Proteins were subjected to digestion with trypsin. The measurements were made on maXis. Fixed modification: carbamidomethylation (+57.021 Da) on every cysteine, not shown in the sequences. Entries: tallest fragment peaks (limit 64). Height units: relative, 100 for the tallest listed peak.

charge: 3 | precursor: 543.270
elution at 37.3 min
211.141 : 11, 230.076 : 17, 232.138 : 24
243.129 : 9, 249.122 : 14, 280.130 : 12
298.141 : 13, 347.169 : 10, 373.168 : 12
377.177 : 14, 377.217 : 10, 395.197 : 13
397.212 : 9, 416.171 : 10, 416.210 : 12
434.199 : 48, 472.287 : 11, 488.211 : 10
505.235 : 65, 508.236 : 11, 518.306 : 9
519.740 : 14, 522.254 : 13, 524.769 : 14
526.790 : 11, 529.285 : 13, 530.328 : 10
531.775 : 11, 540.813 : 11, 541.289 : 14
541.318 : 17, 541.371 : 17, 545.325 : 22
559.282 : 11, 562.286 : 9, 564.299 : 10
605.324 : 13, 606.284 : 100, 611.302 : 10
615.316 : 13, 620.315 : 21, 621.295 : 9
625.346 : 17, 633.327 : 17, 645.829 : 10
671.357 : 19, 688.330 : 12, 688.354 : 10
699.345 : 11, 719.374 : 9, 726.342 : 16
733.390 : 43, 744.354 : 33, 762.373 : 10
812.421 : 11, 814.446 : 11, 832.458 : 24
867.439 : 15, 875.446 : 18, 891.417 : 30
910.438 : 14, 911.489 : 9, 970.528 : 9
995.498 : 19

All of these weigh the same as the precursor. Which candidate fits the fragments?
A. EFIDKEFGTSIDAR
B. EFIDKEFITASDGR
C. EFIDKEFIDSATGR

Choice B, EFIDKEFITASDGR.

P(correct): 0.99
Assigned peaks:
- 232.138: y2
- 249.122: a2
- 347.169: y3
- 373.168: b6-NH3++
- 434.199: y4
- 488.211: y5-NH3
- 505.235: b4
- 562.286: b9++
- 606.284: y6
- 611.302: y11-NH3++
- 615.316: b5-H2O
- 633.327: b5
- 719.374: y7
- 744.354: b6-H2O
- 762.373: b6
- 891.417: b7-H2O
- 995.498: y9